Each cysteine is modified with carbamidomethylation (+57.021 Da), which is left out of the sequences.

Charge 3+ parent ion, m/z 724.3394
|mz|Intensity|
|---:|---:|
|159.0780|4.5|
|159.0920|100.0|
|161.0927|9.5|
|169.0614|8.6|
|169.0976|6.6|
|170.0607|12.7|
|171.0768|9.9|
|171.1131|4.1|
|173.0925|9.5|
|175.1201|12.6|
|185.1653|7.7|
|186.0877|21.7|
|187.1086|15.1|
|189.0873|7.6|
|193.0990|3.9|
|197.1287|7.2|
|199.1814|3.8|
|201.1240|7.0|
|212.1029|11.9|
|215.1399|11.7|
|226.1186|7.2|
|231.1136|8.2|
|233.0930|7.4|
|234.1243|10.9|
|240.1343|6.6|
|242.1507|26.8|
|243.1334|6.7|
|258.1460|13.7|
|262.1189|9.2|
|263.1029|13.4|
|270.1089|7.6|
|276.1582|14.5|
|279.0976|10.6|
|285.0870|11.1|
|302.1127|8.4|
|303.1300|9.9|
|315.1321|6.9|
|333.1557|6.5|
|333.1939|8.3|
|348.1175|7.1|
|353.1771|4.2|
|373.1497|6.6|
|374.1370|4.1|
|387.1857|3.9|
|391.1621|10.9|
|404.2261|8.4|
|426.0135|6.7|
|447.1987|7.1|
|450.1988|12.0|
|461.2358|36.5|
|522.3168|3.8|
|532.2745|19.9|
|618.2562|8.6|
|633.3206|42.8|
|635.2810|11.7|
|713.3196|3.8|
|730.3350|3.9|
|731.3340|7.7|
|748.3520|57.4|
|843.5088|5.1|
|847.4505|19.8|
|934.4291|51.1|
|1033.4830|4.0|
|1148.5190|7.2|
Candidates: {"STNFGQIQFDVWDTAGQEK": "99%"}
Modifications: none; Elemental formula: C96H139N25O33; Theoretical neutral mass: 2169.9967 Da; Precursor mass error: -0.2 ppm; Matched intensity: 68%; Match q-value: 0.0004; Measured neutral mass: 2169.996 Da; Cleavage: one end was not made by the enzyme; Stretches of unproven order: S1-T2, G5-Q6, Q8-F9, W12-D13, G16-Q17, E18-K19
Ions assigned:
Imm-W 159.09
b7 748.35
y8 934.43
y6 633.32
y4 461.24
internal-QI 242.15
internal-GQ 186.09
y5 532.27
y2 276.16
y2-H2O 258.15
internal-FD 263.10
b4 450.20
b6 635.28
internal-NF-CO 234.12
internal-QFD 391.16
b3 303.13
b2-H2O 171.08
internal-TA 173.09
a2 161.09
internal-NF 262.12
b6-NH3 618.26
internal-WD 302.11
b7-NH3 731.33
b2 189.09
y10 1148.52
internal-NFGQ 447.20
internal-GQE 315.13
internal-FGQ 333.16
y9 1033.48
y7-H2O 730.34
y3-NH3 387.19

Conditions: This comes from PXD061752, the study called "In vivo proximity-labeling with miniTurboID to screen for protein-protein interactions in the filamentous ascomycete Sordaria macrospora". The sample is from Sordaria macrospora. Recorded for this sample: material: mycelium, biotin affinity-enriched proteins; medium: Biomalt maize medium. For digestion, trypsin was used. Instrument: Q Exactive HF. Peaks come from MaxQuant's processed lists, in which most multiply charged fragments are given as 1+.